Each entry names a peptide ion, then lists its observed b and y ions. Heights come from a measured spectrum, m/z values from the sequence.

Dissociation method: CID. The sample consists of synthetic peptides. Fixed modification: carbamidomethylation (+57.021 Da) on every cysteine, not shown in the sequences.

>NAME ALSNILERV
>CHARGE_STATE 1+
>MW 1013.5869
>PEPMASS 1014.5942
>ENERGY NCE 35
mz | Intensity | annotation
386.203 | 10 | b4
403.230 | 3 | y3
499.287 | 33 | b5
516.314 | 7 | y4
612.372 | 17 | b6
629.398 | 13 | y5
741.414 | 11 | b7
743.441 | 10 | y6
830.473 | 13 | y7
897.515 | 100 | b8
943.557 | 3 | y8

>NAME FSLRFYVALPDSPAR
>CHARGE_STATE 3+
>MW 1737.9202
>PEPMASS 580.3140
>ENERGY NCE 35
mz | Intensity | annotation
172.108 | 1 | y3^2
175.119 | 1 | y1
215.624 | 1 | y4^2
235.108 | 1 | b2
246.156 | 1 | y2
273.138 | 1 | y5^2
321.664 | 34 | y6^2
326.184 | 1 | b5^2
343.209 | 2 | y3
348.192 | 1 | b3
378.206 | 5 | y7^2
407.716 | 1 | b6^2
413.725 | 1 | y8^2
430.241 | 6 | y4
457.250 | 3 | b7^2
463.259 | 1 | y9^2
492.769 | 8 | b8^2
504.293 | 1 | b4
544.790 | 1 | y10^2
545.268 | 5 | y5
549.311 | 100 | b9^2
597.837 | 1 | b10^2
618.325 | 1 | y11^2
642.321 | 87 | y6
651.361 | 1 | b5
655.351 | 1 | b11^2
696.375 | 1 | y12^2
698.867 | 1 | b12^2
747.393 | 1 | b13^2
752.917 | 2 | y13^2
755.405 | 3 | y7
814.425 | 1 | b6
826.442 | 2 | y8
913.493 | 2 | b7
925.510 | 1 | y9
984.530 | 8 | b8
1088.573 | 1 | y10
1097.614 | 13 | b9
1396.726 | 1 | b12

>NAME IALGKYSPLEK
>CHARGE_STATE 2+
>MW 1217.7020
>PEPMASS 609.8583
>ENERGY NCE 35
mz | Intensity | annotation
185.128 | 5 | b2
242.168 | 2 | b5^2
276.155 | 3 | y2
287.166 | 1 | y5^2
298.213 | 3 | b3
355.234 | 4 | b4
367.216 | 1 | b7^2
389.239 | 1 | y3
415.742 | 1 | b8^2
432.745 | 4 | y7^2
461.256 | 13 | y8^2
472.284 | 1 | b9^2
483.329 | 6 | b5
486.292 | 16 | y4
517.798 | 100 | y9^2
536.805 | 2 | b10^2
553.316 | 29 | y10^2
573.324 | 19 | y5
646.392 | 9 | b6
733.424 | 10 | b7
736.388 | 50 | y6
830.477 | 2 | b8
864.483 | 11 | y7
921.504 | 40 | y8
943.561 | 12 | b9
1034.588 | 16 | y9
1072.604 | 17 | b10
1105.625 | 2 | y10

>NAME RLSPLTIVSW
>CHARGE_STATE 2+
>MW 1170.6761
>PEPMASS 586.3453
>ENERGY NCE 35
mz | Intensity | annotation
205.097 | 52 | y1
270.192 | 2 | b2
284.184 | 1 | b5^2
292.129 | 71 | y2
357.224 | 6 | b3
391.198 | 20 | y3
391.250 | 20 | b7^2
440.784 | 21 | b8^2
454.277 | 9 | b4
484.300 | 46 | b9^2
504.282 | 13 | y4
567.361 | 26 | b5
605.329 | 5 | y5
668.409 | 13 | b6
718.413 | 1 | y6
781.493 | 36 | b7
815.466 | 5 | y7
880.561 | 100 | b8
902.498 | 2 | y8
967.594 | 64 | b9

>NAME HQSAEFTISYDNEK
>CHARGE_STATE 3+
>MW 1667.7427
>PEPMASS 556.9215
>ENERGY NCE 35
mz | Intensity | annotation
253.116 | 1 | y4^2
266.125 | 1 | b2
276.155 | 1 | y2
277.122 | 1 | b5^2
334.648 | 1 | y5^2
350.656 | 1 | b6^2
353.157 | 1 | b3
378.164 | 9 | y6^2
390.198 | 3 | y3
401.180 | 22 | b7^2
424.194 | 1 | b4
434.706 | 31 | y7^2
457.722 | 45 | b8^2
485.230 | 6 | y8^2
501.238 | 58 | b9^2
505.225 | 12 | y4
553.237 | 1 | b5
582.770 | 4 | b10^2
640.283 | 4 | b11^2
668.289 | 42 | y5
697.305 | 1 | b12^2
700.305 | 10 | b6
702.320 | 1 | y12^2
755.321 | 100 | y6
761.826 | 3 | b13^2
766.349 | 1 | y13^2
801.353 | 21 | b7
868.405 | 10 | y7
914.437 | 5 | b8
969.452 | 1 | y8
1001.469 | 1 | b9
1116.521 | 1 | y9

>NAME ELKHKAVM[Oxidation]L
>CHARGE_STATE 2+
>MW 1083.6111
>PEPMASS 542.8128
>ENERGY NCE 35
mz | Intensity | annotation
243.134 | 5 | b2
279.137 | 28 | y2
354.214 | 3 | b6^2
357.702 | 19 | y6^2
371.229 | 9 | b3
378.206 | 8 | y3
403.748 | 2 | b7^2
421.749 | 40 | y7^2
449.243 | 10 | y4
477.266 | 77 | b8^2
478.292 | 56 | y8^2
508.288 | 4 | b4
577.338 | 22 | y5
636.383 | 7 | b5
707.420 | 4 | b6
714.397 | 100 | y6
806.488 | 17 | b7
842.492 | 10 | y7
953.524 | 1 | b8
955.576 | 1 | y8